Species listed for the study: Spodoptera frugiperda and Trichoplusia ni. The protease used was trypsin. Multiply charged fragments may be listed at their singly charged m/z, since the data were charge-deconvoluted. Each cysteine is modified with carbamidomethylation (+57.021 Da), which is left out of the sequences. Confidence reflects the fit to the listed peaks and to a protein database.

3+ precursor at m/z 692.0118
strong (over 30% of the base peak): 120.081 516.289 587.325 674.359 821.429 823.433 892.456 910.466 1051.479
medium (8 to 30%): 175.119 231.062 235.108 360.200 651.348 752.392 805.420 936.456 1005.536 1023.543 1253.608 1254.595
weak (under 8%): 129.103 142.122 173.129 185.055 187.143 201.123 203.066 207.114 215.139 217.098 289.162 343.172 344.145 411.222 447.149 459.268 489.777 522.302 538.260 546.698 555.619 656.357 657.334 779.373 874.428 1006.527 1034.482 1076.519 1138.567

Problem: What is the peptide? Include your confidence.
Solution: LTGLHETASIN(deam)DFSAGVANR
Estimated confidence: 0.99
Could also be: nothing close

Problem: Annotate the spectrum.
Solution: F immonium = 120.081, internal-SI-CO = 173.129, y1 = 175.119, a2 = 187.143, internal-SI = 201.123, internal-N(deam)D-CO = 203.066, internal-FS-CO = 207.114, b2 = 215.139, internal-FS-H2O = 217.098, internal-N(deam)D = 231.062, internal-FS = 235.108, y2 = 289.162, y3-NH3 = 343.172, internal-IN(deam)D = 344.145, y3 = 360.200, y8 2+ = 411.222, y4 = 459.268, y5 = 516.289, b5 = 522.302, y6 = 587.325, b6 = 651.348, y7-H2O = 656.357, y7-NH3 = 657.334, y7 = 674.359, b7 = 752.392, b8-H2O = 805.420, y8 = 821.429, b8 = 823.433, b9-H2O = 892.456, b9 = 910.466, y9 = 936.456, b10-H2O = 1005.536, b10 = 1023.543, y10 = 1051.479, b11 = 1138.567, b12 = 1253.608

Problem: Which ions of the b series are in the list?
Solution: b2, b5, b6, b7, b8, b9, b10, b11 and b12.